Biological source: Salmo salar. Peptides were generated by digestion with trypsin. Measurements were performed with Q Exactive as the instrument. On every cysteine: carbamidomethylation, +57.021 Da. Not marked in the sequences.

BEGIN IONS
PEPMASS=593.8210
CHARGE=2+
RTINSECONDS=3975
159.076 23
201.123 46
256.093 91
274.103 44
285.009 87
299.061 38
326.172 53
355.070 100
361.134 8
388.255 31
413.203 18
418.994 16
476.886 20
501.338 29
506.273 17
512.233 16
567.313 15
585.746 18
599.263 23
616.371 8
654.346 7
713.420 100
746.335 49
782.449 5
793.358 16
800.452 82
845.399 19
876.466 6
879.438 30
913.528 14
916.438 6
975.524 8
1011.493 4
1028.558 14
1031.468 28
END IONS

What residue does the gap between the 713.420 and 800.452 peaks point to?
The match is serine (S): gap 87.032, residue mass 87.032.

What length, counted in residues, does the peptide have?
It has 11 residues.

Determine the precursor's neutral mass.
With 1.00728 as the proton mass, (m/z − 1.00728) × 2 = 1185.627 Da.

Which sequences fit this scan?
GTDLSPDLLQK
Estimated confidence: 99%

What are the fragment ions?
388.255 = y3, 501.338 = y4, 616.371 = y5, 713.420 = y6, 800.452 = y7, 913.528 = y8, 1028.558 = y9, 159.076 = b2, 274.103 = b3, 782.449 = y7-H2O, 506.273 = y9-NH3++, 256.093 = b3-H2O, 201.123 = int. LS, 326.172 = int. PDL, 413.203 = int. DLSP, 567.313 = int. PDLLQ

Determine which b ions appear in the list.
b2 and b3.